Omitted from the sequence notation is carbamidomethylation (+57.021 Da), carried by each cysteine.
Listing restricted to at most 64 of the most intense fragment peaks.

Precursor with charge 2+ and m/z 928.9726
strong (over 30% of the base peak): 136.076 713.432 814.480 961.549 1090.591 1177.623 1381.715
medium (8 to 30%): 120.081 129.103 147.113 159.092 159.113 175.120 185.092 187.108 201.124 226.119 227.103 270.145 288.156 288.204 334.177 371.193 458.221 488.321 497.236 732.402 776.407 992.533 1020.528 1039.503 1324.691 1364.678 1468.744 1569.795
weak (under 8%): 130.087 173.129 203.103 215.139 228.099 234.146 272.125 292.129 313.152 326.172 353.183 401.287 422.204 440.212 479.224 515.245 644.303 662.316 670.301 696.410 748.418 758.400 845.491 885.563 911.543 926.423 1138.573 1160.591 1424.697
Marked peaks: y1 +R (175.12) | y2 +L (288.20) | y3 +I (401.29) | y4 +S (488.32) | y6 +PQ (713.43) | y7 +T (814.48) | y8 +F (961.55) | y9 +E (1090.59) | y10 +S (1177.62) | y11 +F (1324.69) | y12 +G (1381.72) | y13 +S (1468.74) | y14 +T (1569.80) | b2 +SV (187.11) | b3 +T (288.16) | y6-NH3 (696.41) | y10-NH3 (1160.59) | y12-NH3 (1364.68) | b3-H2O (270.15) | b4-H2O (371.19) | b5-H2O (458.22) | b6-H2O (515.25) | b7-H2O (662.32) | a2 (159.11) | internal VT-CO (173.13) | internal TT-H2O (185.09) | internal VT (201.12) | internal TT (203.10) | internal PQ (226.12) | internal SGF (292.13) | internal PQS (313.15) | immonium F (120.08)
Best candidate: SVTTSGFSEFTPQSILR
Match confidence: very high
Molecular formula: C82H129N21O28
Precursor mass error: -0.5 ppm
Source protein: Protein ELYS (AHCTF1, Q8WYP5)
Organism: Homo sapiens
Order not shown by the fragments: S1-V2, P12-Q13

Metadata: The origin of the sample is Homo sapiens. Sample details: run type: fraction series; strain: HEK293; material: cells; dose: 250 µg peptide; fraction: 04. MS/MS fragmentation: HCD.